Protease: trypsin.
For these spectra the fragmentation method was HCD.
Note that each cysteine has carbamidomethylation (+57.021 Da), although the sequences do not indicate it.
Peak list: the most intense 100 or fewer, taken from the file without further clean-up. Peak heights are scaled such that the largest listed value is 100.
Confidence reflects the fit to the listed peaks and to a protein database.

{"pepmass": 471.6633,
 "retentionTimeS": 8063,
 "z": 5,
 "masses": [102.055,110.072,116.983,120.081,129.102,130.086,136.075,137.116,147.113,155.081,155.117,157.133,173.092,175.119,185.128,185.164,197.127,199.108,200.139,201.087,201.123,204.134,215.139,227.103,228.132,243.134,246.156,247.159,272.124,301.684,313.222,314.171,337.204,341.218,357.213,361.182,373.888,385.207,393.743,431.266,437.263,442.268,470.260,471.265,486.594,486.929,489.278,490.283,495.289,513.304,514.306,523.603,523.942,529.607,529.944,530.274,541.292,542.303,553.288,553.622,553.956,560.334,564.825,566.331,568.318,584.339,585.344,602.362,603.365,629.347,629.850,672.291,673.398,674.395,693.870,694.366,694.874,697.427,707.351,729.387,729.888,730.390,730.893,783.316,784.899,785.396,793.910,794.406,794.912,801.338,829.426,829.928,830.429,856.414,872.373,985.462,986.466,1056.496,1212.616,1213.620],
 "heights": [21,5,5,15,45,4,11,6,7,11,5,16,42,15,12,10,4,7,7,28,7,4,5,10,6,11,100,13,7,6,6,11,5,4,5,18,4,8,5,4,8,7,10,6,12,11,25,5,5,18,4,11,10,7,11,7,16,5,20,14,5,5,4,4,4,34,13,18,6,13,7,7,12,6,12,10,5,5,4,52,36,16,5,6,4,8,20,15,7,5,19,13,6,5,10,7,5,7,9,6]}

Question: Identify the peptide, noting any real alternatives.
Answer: AKLEAAIAEAEERGELALKDAR - very high

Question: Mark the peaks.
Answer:
y1: 175.119
y2: 246.156
y3: 361.182
y4: 489.278
y5: 602.362
y5^2+: 301.684
y6: 673.398
y6^2+: 337.204
y7^2+: 393.743
y10^2+: 564.825
y11^2+: 629.347
y12^2+: 693.870
y13^2+: 729.387
y13^3+: 486.594
y14^2+: 793.910
y14^3+: 529.607
y15^2+: 829.426
y15^3+: 553.288
b2: 200.139
b3: 313.222
b4: 442.268
b5: 513.304
b6: 584.339
b7: 697.427
b15^2+: 784.899
b15^3+: 523.603
y4-H2O: 471.265
y14-NH3^2+: 785.396
b5-H2O: 495.289
b6-H2O: 566.331
internal AI-CO: 157.133
internal EA-CO: 173.092
internal AI: 185.128
internal EA: 201.087
internal LE-CO: 215.139
internal LE: 243.134
internal EAA: 272.124
internal LEA: 314.171
internal LKD: 357.213
internal LEAA: 385.207
imm(E): 102.055
y2 M+1: 247.159
y13^3+ M+1: 486.929
y4 M+1: 490.283
b5 M+1: 514.306
b15^3+ M+1: 523.942
y14^3+ M+1: 529.944
y14^3+ M+2: 530.274
y15^3+ M+1: 553.622
y15^3+ M+2: 553.956
b6 M+1: 585.344
y5 M+1: 603.365
y11^2+ M+1: 629.850
y6 M+1: 674.395
y12^2+ M+1: 694.366
y12^2+ M+2: 694.874
y13^2+ M+1: 729.888
y13^2+ M+2: 730.390
y13^2+ M+3: 730.893
y14^2+ M+1: 794.406
y14^2+ M+2: 794.912
y15^2+ M+1: 829.928
y15^2+ M+2: 830.429

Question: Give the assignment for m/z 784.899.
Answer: m/z 784.899 represents b15^2+, namely the first 15 residues (AKLEAAIAEAEERGE), charge 2+.

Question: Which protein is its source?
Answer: Keratin, type II cytoskeletal 7 (KRT7, P08729), residues 330 to 351.

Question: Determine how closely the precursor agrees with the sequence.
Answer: The m/z calculates to 471.6593, so the error is +8.5 ppm.